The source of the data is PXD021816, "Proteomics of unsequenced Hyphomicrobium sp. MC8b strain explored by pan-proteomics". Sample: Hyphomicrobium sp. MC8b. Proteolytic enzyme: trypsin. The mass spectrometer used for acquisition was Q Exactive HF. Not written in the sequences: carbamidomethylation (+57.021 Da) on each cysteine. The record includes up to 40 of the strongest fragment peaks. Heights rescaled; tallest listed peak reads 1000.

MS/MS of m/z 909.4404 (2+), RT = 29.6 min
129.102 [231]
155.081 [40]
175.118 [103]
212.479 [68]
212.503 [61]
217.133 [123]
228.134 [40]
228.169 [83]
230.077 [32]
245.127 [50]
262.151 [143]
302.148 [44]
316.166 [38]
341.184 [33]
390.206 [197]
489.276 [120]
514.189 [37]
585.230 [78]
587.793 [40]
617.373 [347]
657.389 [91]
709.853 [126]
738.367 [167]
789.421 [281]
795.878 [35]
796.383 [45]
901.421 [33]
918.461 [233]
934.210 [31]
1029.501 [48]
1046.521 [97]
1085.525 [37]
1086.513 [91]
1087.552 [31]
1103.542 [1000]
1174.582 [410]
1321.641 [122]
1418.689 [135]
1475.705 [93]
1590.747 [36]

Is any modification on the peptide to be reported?
Nope.

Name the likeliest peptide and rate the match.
{"INDGPFAGQEGDKVQSR": "99%"}

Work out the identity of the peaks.
y10 (1103.542), y11 (1174.582), y5 (617.373), y7 (789.421), y8 (918.461), y3 (390.206), y14^2 (738.367), y2 (262.151), y13 (1418.689), y13^2 (709.853), y12 (1321.641), y4 (489.276), y1 (175.118), y9 (1046.521), y14 (1475.705), y10-NH3 (1086.513), KV internal (228.169), y2-NH3 (245.127), y9-NH3 (1029.501), y15^2 isotope (796.383), GPF internal (302.148), b2 (228.134), y11^2 (587.793), GP internal (155.081), PFA internal (316.166), y10-H2O (1085.525), y15 (1590.747), y15^2 (795.878), ND internal (230.077)

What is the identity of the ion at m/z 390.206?
At m/z 390.206 the ion is y3, which denotes the last 3 residues (QSR), charge 1+.